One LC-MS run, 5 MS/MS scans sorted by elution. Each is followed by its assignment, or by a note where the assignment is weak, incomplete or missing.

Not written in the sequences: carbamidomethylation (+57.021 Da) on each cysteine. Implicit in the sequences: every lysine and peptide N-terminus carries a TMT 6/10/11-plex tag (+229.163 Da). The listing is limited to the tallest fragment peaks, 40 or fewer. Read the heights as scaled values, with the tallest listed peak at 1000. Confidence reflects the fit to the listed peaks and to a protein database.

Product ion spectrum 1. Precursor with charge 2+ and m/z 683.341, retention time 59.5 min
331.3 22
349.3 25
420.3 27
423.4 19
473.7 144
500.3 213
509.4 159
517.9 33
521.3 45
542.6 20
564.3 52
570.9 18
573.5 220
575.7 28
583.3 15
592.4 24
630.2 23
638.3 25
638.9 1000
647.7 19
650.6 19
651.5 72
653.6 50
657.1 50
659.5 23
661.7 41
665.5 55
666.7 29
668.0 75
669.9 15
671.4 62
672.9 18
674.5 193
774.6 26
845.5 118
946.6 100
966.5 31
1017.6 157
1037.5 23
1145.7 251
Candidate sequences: unknown

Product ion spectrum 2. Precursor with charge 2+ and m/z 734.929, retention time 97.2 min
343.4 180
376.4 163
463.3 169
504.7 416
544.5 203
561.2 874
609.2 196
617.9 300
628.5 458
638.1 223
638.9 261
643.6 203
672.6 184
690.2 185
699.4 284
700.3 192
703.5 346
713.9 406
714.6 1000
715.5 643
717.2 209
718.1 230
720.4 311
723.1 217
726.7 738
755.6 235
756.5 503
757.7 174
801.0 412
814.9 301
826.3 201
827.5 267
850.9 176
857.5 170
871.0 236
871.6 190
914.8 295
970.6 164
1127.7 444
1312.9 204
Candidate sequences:
1) LSNVAPPCILR	possible
Explained peaks:
- y4, 561.2
- y6, 755.6
- y7, 826.3
- y8^2, 463.3
- b1, 343.4
- b3, 544.5
- b4, 643.6
- b5, 714.6

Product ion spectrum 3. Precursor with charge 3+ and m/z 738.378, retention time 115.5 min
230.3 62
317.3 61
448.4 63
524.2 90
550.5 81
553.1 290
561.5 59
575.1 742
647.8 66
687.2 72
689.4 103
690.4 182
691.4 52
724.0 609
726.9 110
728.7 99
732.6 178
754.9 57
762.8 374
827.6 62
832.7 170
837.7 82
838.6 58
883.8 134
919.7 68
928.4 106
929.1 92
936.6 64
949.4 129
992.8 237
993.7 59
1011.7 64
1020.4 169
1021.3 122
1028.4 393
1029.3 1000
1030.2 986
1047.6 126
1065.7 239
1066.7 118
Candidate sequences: unknown

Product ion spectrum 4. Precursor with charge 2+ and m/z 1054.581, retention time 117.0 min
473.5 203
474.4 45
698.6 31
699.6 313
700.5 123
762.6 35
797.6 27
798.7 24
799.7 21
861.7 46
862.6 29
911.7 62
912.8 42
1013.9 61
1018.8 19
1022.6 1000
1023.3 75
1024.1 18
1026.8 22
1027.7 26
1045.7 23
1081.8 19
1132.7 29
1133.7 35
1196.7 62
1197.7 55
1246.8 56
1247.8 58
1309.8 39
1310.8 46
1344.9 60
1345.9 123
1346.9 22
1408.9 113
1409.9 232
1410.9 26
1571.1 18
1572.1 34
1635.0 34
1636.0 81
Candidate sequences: no confident match

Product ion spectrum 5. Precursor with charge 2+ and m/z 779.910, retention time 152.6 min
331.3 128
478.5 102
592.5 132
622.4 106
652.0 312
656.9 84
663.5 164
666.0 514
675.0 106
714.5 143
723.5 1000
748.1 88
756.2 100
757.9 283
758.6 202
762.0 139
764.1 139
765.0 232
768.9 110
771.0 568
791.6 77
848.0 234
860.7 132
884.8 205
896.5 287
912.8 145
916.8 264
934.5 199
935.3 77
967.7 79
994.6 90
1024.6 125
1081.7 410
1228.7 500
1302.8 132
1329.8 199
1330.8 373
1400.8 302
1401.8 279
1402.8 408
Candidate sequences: unidentified

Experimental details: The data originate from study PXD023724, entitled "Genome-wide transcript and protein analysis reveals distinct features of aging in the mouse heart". Biological source: Mus musculus. Cross-sectional aging study of hearts from genetically diverse Diversity Outbred mice at 6, 12 and 18 months of age, combining transcriptome and TMT proteome data to find age-related changes and genetic loci modulating them. Ten mice of mixed age and sex were labelled per TMT 10-plex batch, and each batch was fractionated. Sample details: strain: Diversity Outbred; material: heart; mixed in run: 10 mice of ages 6, 12 and 18 months, both sexes. Digested with trypsin. Instrument: Orbitrap Fusion, CID. Fragments were measured at unit resolution, so match them within 0.5 m/z.